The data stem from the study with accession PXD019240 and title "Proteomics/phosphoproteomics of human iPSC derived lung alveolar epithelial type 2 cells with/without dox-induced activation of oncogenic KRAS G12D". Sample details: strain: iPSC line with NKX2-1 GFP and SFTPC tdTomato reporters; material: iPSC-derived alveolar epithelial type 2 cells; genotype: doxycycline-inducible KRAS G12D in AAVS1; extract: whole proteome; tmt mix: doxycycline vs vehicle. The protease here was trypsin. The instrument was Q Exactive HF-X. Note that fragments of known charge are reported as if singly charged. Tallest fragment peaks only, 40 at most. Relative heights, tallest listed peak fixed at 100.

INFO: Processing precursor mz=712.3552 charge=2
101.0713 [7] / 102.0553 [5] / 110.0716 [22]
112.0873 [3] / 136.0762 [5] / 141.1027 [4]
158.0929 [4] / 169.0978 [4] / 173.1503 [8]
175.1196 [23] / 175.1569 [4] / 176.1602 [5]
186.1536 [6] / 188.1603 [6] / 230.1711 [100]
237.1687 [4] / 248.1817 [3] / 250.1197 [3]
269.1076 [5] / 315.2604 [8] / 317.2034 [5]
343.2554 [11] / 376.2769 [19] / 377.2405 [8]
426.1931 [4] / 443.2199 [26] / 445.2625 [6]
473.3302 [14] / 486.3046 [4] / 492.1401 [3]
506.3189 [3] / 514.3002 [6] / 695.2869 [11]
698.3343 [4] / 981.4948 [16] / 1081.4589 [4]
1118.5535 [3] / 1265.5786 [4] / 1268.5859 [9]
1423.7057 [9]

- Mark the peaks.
  175.1196 → y1 +R
443.2199 → y3 +HM
1081.4589 → y8
343.2554 → b1 +[+229.1629]-L
506.3189 → b2 +Y
981.4948 → b6
1118.5535 → b7 +H
158.0929 → y1-NH3
426.1931 → y3-NH3
315.2604 → a1
1423.7057 → precursor
110.0716 → imm H
112.0873 → imm R-NH3
136.0762 → imm Y
230.1711 → tag ion

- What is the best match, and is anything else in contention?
  [+229.1629]-LYSC[+57.0215]LDHMR
Probability: 98%
Alternatives: none in contention

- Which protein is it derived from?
  HBS1-like protein (HBS1L, Q9Y450), residues 81 to 89.

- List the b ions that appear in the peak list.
  b1, b2, b6 and b7.